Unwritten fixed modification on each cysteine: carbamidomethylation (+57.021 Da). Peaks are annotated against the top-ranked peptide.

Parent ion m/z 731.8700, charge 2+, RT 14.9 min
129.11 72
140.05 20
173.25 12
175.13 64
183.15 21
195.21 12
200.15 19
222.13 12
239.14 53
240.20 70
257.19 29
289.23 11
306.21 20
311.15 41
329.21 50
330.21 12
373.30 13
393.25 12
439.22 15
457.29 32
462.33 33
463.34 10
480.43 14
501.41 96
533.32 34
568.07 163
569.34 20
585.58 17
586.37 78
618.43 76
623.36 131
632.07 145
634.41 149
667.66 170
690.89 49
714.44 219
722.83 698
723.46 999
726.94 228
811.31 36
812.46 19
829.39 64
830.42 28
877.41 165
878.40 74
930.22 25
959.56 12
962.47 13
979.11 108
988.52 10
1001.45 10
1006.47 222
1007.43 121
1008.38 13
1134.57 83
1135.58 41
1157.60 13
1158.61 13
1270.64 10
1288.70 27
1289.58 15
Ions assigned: 175.13 [y1 +R], 306.21 [y2 +M], 462.33 [y4 +GV], 533.32 [y5 +A], 634.41 [y6 +T], 877.41 [y8 +KD], 1006.47 [y9 +E], 1134.57 [y10 +K], 568.07 [y10^2+], 632.07 [y11^2+ +Q], 667.66 [y12^2+ +A], 329.21 [b3 +EAQ], 457.29 [b4 +K], 586.37 [b5 +E], 714.44 [b6 +K], 829.39 [b7 +D], 501.41 [b9^2+ +TA], 1157.60 [b11 +GV], 1288.70 [b12 +M], 183.15 [b2-H2O], 311.15 [b3-H2O], 811.31 [b7-H2O], 1270.64 [b12-H2O], 722.83 [precursor-H2O^2+], 463.34 [y4 iso1], 830.42 [b7 iso1], 878.40 [y8 iso1], 1007.43 [y9 iso1], 1135.58 [y10 iso1], 1289.58 [b12 iso1]
Putative peptide: EAQKEKDTAGVMR
Conf.: 0.99
Next best: -
Mods: none
Precursor mass error: +0.6 ppm
Cleavages seen: 11 of 12
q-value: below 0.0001
Protein: Protein phosphatase 1 regulatory subunit 12A (Ppp1r12a, Q9DBR7)
Residues: 457-469
Neutral mass: 1461.725 Da
Order not shown by the fragments: G10-V11

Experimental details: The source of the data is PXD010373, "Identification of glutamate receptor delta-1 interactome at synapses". Taxon: Mus musculus. Recorded for this sample: strain: Swiss; material: brain synaptic membrane fraction; time: postnatal day 15; extract: immunoprecipitation, on-bead tryptic digest. Protease used: trypsin. Measured on Orbitrap Fusion Lumos (HCD). Fragment m/z values are accurate only to about 0.5.